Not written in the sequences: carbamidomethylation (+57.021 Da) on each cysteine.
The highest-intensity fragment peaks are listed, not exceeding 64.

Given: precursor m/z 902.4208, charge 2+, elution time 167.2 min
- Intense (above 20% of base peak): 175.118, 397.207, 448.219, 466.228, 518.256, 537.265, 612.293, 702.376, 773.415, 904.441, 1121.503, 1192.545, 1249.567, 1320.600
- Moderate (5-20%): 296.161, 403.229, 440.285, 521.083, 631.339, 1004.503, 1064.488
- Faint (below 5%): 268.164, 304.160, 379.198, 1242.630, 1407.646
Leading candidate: [-17.0265]-QAITSAGAGCMAALDVER
Confidence: high
PTMs: cyclisation to pyroglutamate on the N-terminus
Precursor error: -1.1 ppm
Matched intensity: 88%
Organism: Pseudomonas putida
Measured neutral mass: 1802.827 Da
Order taken from the database: Q1-I3
Peak annotations:
m/z 175.12: y1
m/z 268.16: a3
m/z 296.16: b3
m/z 304.16: y2
m/z 379.20: b4-H2O
m/z 397.21: b4
m/z 403.23: y3
m/z 466.23: b5-H2O
m/z 518.26: y4
m/z 537.27: b6-H2O
m/z 612.29: b7
m/z 631.34: y5
m/z 702.38: y6
m/z 773.42: y7
m/z 904.44: y8
m/z 1064.49: y9
m/z 1121.50: y10
m/z 1192.55: y11
m/z 1249.57: y12
m/z 1320.60: y13
m/z 1407.65: y14

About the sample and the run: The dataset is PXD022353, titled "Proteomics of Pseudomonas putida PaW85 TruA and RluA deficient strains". The sample under study is from Pseudomonas putida KT2440. Sample conditions: strain: PaW85 (KT2440 isogenic); material: whole cells; genotype: wild type; medium: M9 glucose + casamino acids; time: mid-log phase. The digesting enzyme was trypsin. The mass spectrometer used for acquisition was LTQ Orbitrap XL.